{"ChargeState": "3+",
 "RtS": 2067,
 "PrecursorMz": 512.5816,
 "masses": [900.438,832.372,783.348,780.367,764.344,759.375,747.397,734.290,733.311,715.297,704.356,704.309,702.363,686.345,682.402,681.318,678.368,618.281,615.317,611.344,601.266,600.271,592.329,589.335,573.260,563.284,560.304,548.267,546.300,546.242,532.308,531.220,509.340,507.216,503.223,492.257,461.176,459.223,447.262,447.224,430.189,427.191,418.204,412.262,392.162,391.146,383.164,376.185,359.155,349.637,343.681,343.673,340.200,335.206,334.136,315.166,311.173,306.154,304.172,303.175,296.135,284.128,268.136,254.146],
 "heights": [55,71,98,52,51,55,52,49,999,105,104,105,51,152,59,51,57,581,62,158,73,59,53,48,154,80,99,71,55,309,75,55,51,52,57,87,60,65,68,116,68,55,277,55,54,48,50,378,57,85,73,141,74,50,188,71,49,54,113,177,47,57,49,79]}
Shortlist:
1) IFDALSGVDAEDQR (99%)
Chemical formula: C65H102N18O25; Precursor error: -2.2 ppm; Intensity explained: 50%; Backbone bonds with an ion: 8 of 13; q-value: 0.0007; Protein match: Enolase (eno, B8GW68); Residues: 75-88; Observed mass: 1534.723 Da; Specificity: one end was not made by the enzyme
Labelled peaks:
y_6+: 733.311
y_5+: 618.281
b_3+: 376.185
y_3+: 418.204
int FDA: 334.136
y_2+: 303.175
b_7-H2O+: 686.345
b_4+: 447.224
y_6-H2O+: 715.297
b_7+: 704.356
b_5+: 560.304
a_5+: 532.308
y_7+: 832.372
y_5-H2O+: 600.271
int SGVD: 359.155
b_9-H2O+: 900.438

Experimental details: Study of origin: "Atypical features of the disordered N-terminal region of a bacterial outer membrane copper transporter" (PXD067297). The sample was sourced from Caulobacter vibrioides NA1000. Experimental condition: strain: NA1000; medium: PYE. The digesting enzyme was trypsin. Spectra were acquired on timsTOF Pro.